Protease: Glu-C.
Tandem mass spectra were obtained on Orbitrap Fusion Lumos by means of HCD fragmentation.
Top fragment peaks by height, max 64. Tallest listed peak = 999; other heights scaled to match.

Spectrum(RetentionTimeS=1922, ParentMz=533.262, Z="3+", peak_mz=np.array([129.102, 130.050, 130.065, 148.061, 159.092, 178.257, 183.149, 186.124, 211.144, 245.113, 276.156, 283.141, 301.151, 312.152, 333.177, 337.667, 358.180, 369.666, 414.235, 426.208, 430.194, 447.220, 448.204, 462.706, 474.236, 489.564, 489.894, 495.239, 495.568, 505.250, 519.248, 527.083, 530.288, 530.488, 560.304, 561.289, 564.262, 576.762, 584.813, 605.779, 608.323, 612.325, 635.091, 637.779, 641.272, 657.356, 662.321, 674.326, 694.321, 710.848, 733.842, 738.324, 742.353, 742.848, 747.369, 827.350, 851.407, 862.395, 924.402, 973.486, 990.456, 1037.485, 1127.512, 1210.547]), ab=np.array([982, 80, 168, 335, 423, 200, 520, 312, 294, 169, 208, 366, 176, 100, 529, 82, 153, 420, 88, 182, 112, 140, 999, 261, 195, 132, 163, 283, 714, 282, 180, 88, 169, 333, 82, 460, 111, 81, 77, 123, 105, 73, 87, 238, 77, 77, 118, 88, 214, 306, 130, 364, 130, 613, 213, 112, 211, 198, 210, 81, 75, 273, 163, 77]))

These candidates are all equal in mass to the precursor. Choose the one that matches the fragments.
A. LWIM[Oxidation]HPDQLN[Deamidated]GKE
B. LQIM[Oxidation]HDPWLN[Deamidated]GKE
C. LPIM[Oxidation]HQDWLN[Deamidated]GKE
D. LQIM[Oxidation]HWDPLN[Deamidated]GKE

Answer C: LPIM[Oxidation]HQDWLN[Deamidated]GKE. Looking at matched b and y ions, we get 8 for A, 11 for B, 19 for C and 8 for D.

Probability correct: 98%
What each peak is: 448.20 y4, 495.57 y12^3+, 742.85 y12^2+, 333.18 y3, 183.15 a2, 561.29 y5, 159.09 W immonium, 738.32 int(PIM[Oxidation]HQD), 148.06 y1, 186.12 int(GK), 710.85 y12-CH4SO^2+, 211.14 b2, 495.24 int(PIM[Oxidation]H), 1037.49 b8, 637.78 y10^2+, 694.32 y11^2+, 747.37 y6, 851.41 b7, 276.16 y2, 862.40 y7, 426.21 b7^2+, 519.25 b8^2+, 301.15 int(N[Deamidated]GK), 1127.51 y9, 358.18 int(PIM[Oxidation]), 733.84 y12-H2O^2+, 605.78 y10-CH4SO^2+, 662.32 y11-CH4SO^2+, 430.19 y4-H2O, 564.26 y9^2+, 608.32 b5, 414.24 int(LN[Deamidated]GK), 973.49 b8-CH4SO, 130.05 y1-H2O, 1210.55 y10-CH4SO, 990.46 y8